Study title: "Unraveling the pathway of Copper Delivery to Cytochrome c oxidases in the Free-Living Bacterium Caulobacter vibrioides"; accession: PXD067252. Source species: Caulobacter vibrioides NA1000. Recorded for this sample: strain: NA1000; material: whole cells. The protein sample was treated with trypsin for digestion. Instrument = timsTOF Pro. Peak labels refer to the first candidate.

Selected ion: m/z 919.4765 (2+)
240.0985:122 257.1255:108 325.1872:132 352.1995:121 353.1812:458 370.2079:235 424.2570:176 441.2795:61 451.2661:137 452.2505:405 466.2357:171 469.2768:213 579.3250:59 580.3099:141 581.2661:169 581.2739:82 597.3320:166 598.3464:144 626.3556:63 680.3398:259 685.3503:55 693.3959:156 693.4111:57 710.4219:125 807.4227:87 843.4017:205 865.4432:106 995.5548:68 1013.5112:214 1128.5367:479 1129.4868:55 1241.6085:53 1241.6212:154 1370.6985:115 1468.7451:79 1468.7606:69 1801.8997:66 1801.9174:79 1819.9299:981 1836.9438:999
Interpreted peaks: 466.24 y4, 581.27 y5 +D, 680.34 y6 +V, 843.40 y7 +Y, 1013.51 y9 +GL, 1128.54 y10 +D, 1241.62 y11 +I, 685.35 y12++ +Q, 1468.75 y13 +V, 257.13 b2 +QQ, 370.21 b3 +L, 469.28 b4 +V, 597.33 b5 +Q, 710.42 b6 +I, 995.55 b9 +DGL, 240.10 b2-NH3, 352.20 b3-H2O, 353.18 b3-NH3, 451.27 b4-H2O, 452.25 b4-NH3, 579.33 b5-H2O, 580.31 b5-NH3, 693.40 b6-NH3, 865.44 b8-NH3
Peptide call: QQLVQIDGLYVDGFSR
Posterior probability: 99%
Theoretical neutral mass: 1836.9370 Da
Species: Caulobacter vibrioides